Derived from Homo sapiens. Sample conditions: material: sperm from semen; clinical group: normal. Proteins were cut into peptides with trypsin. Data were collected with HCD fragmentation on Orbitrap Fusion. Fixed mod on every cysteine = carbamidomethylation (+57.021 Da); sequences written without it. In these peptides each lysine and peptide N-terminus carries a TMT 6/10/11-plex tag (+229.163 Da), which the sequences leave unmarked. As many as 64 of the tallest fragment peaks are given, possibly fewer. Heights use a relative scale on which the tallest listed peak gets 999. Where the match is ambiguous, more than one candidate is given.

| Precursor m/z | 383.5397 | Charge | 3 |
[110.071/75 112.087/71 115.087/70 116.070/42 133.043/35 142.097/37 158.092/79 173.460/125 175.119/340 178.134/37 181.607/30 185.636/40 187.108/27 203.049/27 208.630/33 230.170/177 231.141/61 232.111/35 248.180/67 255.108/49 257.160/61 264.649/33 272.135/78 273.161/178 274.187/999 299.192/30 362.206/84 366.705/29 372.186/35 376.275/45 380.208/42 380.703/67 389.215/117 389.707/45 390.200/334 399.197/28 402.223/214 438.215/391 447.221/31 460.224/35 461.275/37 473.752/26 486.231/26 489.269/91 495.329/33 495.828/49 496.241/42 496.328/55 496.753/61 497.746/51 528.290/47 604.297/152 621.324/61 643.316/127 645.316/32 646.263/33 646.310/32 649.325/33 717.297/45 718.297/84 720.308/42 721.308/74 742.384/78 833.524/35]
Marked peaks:
R-NH3 immonium	112.087
C(cam) immonium	133.043
y1-NH3	158.092
y1	175.119
cleaved tag	230.170
y2-NH3	257.160
y4-NH3++	264.649
int DR	272.135
y4++	273.161
y2	274.187
a1	362.206
y3-NH3	372.186
y6++	380.208
b4++	380.703
y3	389.215
b1	390.200
b5++	438.215
a2	461.275
int VDRD	486.231
b2	489.269
y4-NH3	528.290
b3	604.297
y5-NH3	643.316
b4-H2O	742.384
Assignment: CVDRDVR
Chance of being right: 0.99
Could also be: -
Chemical formula: C43[13C]4H82N15[15N]O15S | Calculated monoisotopic mass: 1147.5971 Da | Explained intensity: 65% | Cleavages seen: 6 of 6 | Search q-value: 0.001 | Precursor neutral mass: 1147.597 Da | Order not fixed by the main ion series: none